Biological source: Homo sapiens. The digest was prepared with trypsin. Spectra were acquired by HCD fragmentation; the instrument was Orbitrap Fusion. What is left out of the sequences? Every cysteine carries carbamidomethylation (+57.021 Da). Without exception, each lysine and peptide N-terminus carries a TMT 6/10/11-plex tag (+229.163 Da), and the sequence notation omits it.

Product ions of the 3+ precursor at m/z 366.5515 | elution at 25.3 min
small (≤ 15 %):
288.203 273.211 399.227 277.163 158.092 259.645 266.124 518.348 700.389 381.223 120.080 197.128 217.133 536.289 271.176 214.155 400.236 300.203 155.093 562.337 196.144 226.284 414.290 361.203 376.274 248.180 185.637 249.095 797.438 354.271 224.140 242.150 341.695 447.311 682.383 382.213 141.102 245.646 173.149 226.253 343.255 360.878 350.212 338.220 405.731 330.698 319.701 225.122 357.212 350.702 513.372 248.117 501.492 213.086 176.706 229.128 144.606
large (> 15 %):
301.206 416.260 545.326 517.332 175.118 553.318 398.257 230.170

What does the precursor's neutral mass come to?
1096.633 Da, where the mass equals 3 times (m/z − 1.00728).

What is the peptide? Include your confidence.
1) APFHQLR 99%

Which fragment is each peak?
120.080 immonium F; 144.606 y2(2+); 158.092 y1-NH3; 175.118 y1; 214.155 internal-QL-CO; 230.170 tag ion; 242.150 internal-QL; 266.124 internal-HQ; 271.176 y2-NH3; 273.211 a1; 277.163 y4(2+); 288.203 y2; 301.206 b1; 341.695 b4(2+); 350.702 y5(2+); 360.878 p-NH3(3+); 398.257 b2; 399.227 y6(2+); 405.731 b5(2+); 416.260 y3; 517.332 a3; 536.289 y4-NH3; 545.326 b3; 553.318 y4; 682.383 b4; 700.389 y5; 797.438 y6